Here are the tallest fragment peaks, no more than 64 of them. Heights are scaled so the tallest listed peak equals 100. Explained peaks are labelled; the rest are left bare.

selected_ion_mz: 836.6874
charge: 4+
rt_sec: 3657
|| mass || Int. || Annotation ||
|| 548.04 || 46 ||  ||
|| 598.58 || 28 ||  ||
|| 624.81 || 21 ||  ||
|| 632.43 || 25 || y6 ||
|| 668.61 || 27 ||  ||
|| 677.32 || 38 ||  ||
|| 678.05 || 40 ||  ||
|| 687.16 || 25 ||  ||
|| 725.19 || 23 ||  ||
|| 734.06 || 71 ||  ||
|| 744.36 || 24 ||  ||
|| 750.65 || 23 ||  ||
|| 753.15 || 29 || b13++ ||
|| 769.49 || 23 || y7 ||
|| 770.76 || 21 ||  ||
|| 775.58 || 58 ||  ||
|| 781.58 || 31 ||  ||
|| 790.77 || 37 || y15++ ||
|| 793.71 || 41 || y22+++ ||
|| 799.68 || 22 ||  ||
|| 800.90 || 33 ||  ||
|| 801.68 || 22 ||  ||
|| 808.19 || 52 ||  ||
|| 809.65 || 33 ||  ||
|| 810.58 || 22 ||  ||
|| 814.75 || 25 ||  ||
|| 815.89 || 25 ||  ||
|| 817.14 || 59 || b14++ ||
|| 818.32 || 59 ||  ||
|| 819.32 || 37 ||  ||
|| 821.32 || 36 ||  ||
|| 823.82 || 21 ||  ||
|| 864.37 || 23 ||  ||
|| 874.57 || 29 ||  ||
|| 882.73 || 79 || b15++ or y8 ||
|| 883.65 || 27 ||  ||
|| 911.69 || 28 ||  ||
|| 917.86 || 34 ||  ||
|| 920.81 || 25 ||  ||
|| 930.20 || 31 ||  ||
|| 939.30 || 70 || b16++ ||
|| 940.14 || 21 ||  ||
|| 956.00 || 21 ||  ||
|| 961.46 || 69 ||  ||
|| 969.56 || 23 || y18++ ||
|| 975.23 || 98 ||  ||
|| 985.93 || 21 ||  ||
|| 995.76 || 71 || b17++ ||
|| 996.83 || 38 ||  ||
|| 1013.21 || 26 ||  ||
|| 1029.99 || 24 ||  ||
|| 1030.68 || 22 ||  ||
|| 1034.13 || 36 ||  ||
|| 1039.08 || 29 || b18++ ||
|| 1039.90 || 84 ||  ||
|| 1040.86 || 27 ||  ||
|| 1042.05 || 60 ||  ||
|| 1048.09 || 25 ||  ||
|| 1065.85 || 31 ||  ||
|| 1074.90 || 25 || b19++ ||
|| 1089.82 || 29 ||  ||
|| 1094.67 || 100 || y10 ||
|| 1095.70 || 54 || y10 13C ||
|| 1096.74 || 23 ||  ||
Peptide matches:
#1 IIEENHTKPEDVVQMLLSATPDLHAVFPAK as its M+1 isotope (tentative, 60%)
#2 IIEEN[Deamidated]HTKPEDVVQMLLSATPDLHAVFPAK (doubtful, 15%)
#3 IIEENHTKPEDVVQ[Deamidated]MLLSATPDLHAVFPAK (doubtful, 10%)
Protein match: Chorismate mutase AroH (aroH, P19080)
Position in protein: 31-60
Organism: Bacillus subtilis

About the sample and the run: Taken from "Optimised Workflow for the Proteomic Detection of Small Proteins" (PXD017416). Sample organism: Bacillus subtilis subsp. subtilis str. 168. The digestion used trypsin. These are CID spectra. Fragment tolerance: 0.5 m/z.